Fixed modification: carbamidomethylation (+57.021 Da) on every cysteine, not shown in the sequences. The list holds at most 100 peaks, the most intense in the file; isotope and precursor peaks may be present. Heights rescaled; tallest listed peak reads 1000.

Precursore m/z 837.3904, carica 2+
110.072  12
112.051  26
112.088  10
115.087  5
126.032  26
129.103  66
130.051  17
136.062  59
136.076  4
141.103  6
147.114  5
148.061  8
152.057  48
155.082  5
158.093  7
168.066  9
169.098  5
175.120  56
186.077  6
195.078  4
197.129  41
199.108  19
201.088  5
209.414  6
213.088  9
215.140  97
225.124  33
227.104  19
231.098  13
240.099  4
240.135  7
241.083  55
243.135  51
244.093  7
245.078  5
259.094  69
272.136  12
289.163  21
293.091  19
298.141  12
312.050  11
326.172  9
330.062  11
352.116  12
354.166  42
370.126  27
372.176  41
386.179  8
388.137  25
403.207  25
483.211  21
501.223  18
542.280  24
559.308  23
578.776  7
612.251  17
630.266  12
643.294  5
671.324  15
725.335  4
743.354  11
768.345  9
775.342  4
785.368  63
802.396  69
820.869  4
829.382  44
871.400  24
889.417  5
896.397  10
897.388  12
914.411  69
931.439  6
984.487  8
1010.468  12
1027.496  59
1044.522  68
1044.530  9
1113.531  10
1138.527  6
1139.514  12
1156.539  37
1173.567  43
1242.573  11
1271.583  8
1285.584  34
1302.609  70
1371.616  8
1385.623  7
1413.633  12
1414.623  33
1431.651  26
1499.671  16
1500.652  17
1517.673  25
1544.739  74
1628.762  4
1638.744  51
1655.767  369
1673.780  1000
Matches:
* ELEEELENERNNR (prob. 99%)
PTMs: none | Chemical formula: C66H108N22O29 | Calculated mass: 1672.7653 Da | Precursor mass error: +0.6 ppm | Backbone bonds with an ion: 11 of 12 | Neutral mass: 1672.766 Da | Cleavage: one end was not made by the enzyme
Identified fragments:
112.09 imm R-NH3
158.09 y1-NH3
175.12 y1
215.14 a2
225.12 b2-H2O
243.14 b2
272.14 y2-NH3
289.16 y2
354.17 b3-H2O
370.13 internal EEE-H2O
372.18 b3
386.18 y3-NH3
388.14 internal EEE
403.21 y3
483.21 b4-H2O
501.22 b4
542.28 y4-NH3
559.31 y4
578.78 y9-NH3++
612.25 b5-H2O
630.27 b5
643.29 y10-NH3++
671.32 y5-NH3
725.34 b6-H2O
743.35 b6
785.37 y6-NH3
802.40 y6
914.41 y7-NH3
931.44 y7
1027.50 y8-NH3
1044.52 y8
1156.54 y9-NH3
1173.57 y9
1271.58 b10
1285.58 y10-NH3
1302.61 y10
1385.62 b11
1413.63 y11-H2O
1414.62 y11-NH3
1431.65 y11
1499.67 b12
1544.74 y12
1673.78 precursor

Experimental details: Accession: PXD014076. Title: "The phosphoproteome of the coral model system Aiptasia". This sample is of Exaiptasia diaphana origin. Enzymatic digestion was performed using trypsin. The software merged each recognised isotope cluster into one peak at charge 1.